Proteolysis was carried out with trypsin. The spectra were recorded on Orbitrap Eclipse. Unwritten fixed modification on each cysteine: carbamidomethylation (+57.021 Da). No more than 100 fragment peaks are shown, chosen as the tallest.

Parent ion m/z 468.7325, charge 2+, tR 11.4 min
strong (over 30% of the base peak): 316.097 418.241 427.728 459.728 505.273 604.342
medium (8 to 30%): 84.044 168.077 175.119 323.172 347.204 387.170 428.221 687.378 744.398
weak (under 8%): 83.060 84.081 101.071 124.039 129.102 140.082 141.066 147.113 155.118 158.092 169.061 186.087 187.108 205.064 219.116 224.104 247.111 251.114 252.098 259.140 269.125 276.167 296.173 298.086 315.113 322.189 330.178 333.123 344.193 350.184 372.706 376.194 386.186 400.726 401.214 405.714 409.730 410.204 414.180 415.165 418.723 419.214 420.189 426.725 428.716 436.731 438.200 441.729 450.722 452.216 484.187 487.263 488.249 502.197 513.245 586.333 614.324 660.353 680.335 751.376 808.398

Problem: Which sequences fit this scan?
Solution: QGM(+15.99)VSAATR
Conf.: firm

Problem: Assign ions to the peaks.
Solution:
y_1 175.119
y_2 276.167
y_3 347.204
y_4 418.241
y_5 505.273
y_6 604.342
y_7 751.376
y_7²⁺ 376.194
y_8 808.398
b_2 186.087
b_3 333.123
y_2-NH3 259.140
y_3-NH3 330.178
y_4-NH3 401.214
y_5-H2O 487.263
y_5-NH3 488.249
y_6-H2O 586.333
y_7-CH4SO 687.378
y_7-CH4SO²⁺ 344.193
y_8-CH4SO 744.398
b_2-H2O 168.077
b_2-NH3 169.061
b_3-CH4SO 269.125
b_3-H2O 315.113
b_3-NH3 316.097
b_4-H2O 414.180
b_4-NH3 415.165
b_5-NH3 502.197
a_1 101.071
a_2 158.092
parent-CH4SO²⁺ 436.731
parent-H2O²⁺ 459.728
internal VS 187.108
internal GM(+15.99) 205.064
internal M(+15.99)V-CO 219.116
internal M(+15.99)V 247.111
immonium Q-NH3 84.044

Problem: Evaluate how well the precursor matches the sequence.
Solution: The m/z calculates to 468.7320, so the error is +1.0 ppm.

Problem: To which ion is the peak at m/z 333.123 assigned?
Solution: m/z 333.123 corresponds to b_3, i.e. the first 3 residues (QGM), charge 1+.